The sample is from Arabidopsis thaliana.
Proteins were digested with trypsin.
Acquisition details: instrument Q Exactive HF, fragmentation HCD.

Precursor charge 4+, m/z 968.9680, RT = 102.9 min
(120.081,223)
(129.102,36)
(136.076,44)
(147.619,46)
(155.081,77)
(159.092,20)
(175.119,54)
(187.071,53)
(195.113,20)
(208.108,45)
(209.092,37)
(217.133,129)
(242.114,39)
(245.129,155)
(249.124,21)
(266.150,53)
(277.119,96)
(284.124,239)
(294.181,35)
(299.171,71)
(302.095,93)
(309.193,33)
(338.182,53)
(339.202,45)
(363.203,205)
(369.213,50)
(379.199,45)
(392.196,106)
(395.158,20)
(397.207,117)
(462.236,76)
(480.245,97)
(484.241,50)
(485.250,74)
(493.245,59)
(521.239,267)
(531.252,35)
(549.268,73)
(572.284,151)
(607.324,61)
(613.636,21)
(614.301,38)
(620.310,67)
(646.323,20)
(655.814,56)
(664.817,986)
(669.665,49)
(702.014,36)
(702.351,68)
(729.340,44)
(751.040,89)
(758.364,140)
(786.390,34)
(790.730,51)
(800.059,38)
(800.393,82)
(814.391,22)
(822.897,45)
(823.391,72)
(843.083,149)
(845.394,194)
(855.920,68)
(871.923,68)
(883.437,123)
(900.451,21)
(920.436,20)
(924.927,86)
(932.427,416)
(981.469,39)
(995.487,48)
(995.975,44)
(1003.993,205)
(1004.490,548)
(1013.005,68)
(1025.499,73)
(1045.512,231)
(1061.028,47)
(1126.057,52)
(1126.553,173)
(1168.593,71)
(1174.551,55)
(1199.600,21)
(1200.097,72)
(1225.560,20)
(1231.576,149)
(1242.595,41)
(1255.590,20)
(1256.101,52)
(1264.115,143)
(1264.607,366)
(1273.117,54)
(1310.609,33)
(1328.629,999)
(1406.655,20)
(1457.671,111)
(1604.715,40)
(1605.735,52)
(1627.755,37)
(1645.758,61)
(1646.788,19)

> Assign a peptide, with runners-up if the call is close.
1. QPIGTSAQTDKDYKEPPPAPFFEPGELSSWSFYR [99%]

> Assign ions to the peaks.
175.119 (y1); 338.182 (y2); 485.250 (y3); 572.284 (y4); 758.364 (y5); 845.394 (y6); 932.427 (y7); 1045.512 (y8); 1174.551 (y9); 1231.576 (y10); 1328.629 (y11); 664.817 (y11 2+); 1457.671 (y12); 729.340 (y12 2+); 924.927 (y15 2+); 339.202 (b3); 1242.595 (b12); 1013.005 (b19 2+); 1273.117 (b23 2+); 1310.609 (y11-H2O); 655.814 (y11-H2O 2+); 208.108 (b2-H2O); 209.092 (b2-NH3); 379.199 (b4-NH3); 480.245 (b5-NH3); 981.469 (b10-H2O); 1225.560 (b12-NH3); 1645.758 (b15-NH3); 822.897 (b15-H2O 2+); 871.923 (b16-NH3 2+); 920.436 (b17-NH3 2+); 1003.993 (b19-H2O 2+); 1004.490 (b19-NH3 2+); 1126.057 (b21-H2O 2+); 1126.553 (b21-NH3 2+); 1199.600 (b22-H2O 2+); 1264.115 (b23-H2O 2+); 1264.607 (b23-NH3 2+); 155.081 (int PG); 187.071 (int GE); 195.113 (int PP); 217.133 (int PF-CO); 245.129 (int PF); 249.124 (int FE-CO); 266.150 (int PPA); 277.119 (int FE); 284.124 (int EPG); 363.203 (int PPPA); 369.213 (int PIGT); 392.196 (int PFF); 397.207 (int PGEL); 484.241 (int PGELS); 521.239 (int PFFE); 607.324 (int PPPAPF); 120.081 (imm. F); 136.076 (imm. Y); 159.092 (imm. W)

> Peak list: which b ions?
b3, b12, b19 and b23.

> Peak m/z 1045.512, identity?
The peak at m/z 1045.512 belongs to y8, i.e. the last 8 residues (LSSWSFYR), charge 1+.

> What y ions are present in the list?
y1, y2, y3, y4, y5, y6, y7, y8, y9, y10, y11, y12 and y15.

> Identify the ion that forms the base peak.
The peak at m/z 1328.629 is y11: the last 11 residues (PGELSSWSFYR), charge 1+.